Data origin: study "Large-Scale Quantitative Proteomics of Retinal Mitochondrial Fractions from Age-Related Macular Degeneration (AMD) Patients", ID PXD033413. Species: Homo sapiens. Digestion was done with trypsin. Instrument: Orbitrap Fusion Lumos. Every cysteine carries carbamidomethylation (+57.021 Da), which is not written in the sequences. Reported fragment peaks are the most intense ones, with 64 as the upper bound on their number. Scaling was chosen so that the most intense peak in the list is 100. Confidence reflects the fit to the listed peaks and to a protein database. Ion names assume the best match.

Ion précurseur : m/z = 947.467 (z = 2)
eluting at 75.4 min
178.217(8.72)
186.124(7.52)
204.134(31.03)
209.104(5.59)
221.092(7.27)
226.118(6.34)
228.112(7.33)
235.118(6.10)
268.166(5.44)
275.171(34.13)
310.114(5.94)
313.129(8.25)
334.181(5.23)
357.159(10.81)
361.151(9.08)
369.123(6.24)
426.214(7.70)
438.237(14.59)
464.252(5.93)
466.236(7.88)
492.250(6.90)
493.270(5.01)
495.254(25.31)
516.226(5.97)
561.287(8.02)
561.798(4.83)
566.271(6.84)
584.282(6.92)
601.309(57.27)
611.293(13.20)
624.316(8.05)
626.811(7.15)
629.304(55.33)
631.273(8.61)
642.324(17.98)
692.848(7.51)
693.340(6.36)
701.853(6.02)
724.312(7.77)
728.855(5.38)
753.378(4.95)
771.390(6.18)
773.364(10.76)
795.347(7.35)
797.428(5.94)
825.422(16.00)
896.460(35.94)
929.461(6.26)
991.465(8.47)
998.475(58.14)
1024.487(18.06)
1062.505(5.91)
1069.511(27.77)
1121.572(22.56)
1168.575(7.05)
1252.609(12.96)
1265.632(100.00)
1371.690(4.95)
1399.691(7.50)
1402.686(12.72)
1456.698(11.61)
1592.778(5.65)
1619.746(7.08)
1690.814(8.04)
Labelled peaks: y2 +GK at 204.134; y3 +A at 275.171; y4 +Y at 438.237; y5 +G at 495.254; y6 +F at 642.324; y7 +M at 773.364; y9 +PQ at 998.475; y10 +A at 1069.511; y11 +V at 1168.575; y12 +P at 1265.632; y13 +H at 1402.686; y13 2+ at 701.853; b2 +YG at 221.092; b3 +L at 334.181; b5 +SA at 492.250; b6 +H at 629.304; b8 +PV at 825.422; b9 +A at 896.460; b11 +PQ at 1121.572; b11 2+ at 561.287; b12 +M at 1252.609; b12 2+ at 626.811; b13 +F at 1399.691; b14 +G at 1456.698; b14 2+ at 728.855; b15 +Y at 1619.746; b16 +A at 1690.814; y2-H2O at 186.124; y13-NH3 2+ at 693.340; b6-H2O at 611.293; a5 at 464.252; a6 at 601.309; a8 at 797.428; a13 at 1371.690; int. AH at 209.104; int. PQ at 226.118; int. HP at 235.118; int. PVA at 268.166; int. PQM at 357.159; int. PVAPQM at 624.316; int. PQMFGY at 724.312
Possible sequences:
- YGLSAHPVAPQMFGYAGK (confident)
Elemental formula: C88H128N22O23S
Monoisotopic mass: 1892.9243 Da
Share of listed intensity explained: 81%
Bonds covered: 13 of 17
Protein: Sterol carrier protein 2 (SCP2, P22307)
Protein's organism: Homo sapiens
Neutral mass: 1892.919 Da
Residues the ladder does not order: Y1-G2, S4-A5, P10-Q11, G17-K18